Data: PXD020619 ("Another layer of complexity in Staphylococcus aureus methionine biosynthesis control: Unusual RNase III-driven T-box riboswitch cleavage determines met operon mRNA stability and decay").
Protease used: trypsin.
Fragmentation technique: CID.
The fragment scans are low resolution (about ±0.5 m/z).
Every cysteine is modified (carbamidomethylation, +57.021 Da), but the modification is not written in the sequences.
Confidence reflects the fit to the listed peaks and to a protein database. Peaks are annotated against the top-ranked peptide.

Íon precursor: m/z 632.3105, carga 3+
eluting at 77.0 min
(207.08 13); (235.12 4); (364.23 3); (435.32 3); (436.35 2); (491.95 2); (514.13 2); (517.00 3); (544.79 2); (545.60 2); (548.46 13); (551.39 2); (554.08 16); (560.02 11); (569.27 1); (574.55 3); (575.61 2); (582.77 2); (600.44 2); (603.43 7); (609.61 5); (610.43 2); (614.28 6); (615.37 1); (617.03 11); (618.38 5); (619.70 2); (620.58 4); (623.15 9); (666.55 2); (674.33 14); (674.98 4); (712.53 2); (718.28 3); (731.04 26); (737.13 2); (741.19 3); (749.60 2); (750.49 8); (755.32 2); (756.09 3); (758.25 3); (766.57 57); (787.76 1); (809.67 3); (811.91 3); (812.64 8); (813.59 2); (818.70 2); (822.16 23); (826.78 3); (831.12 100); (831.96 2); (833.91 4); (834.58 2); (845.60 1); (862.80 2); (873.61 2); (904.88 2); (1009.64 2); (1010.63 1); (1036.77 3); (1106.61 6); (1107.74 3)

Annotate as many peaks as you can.
mz,ion
618.38,y5
491.95,y8(2+) +HNI
617.03,y10(2+) +LH
674.33,y11(2+) +D
731.04,y12(2+) +I
766.57,y13(2+) +A
831.12,y14(2+) +E
235.12,b2 +SF
364.23,b3 +E
435.32,b4 +A
548.46,b5 +I
582.77,b10(2+)
822.16,y14-H2O(2+)
207.08,a2

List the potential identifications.
SFEAIDLHHNIYENGK[Label:13C(6)15N(2)] (confident)

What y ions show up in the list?
y5, y8, y10, y11, y12, y13 and y14.

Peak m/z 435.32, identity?
The peak at m/z 435.32 comes from b4, that is, the first 4 residues (SFEA), charge 1+.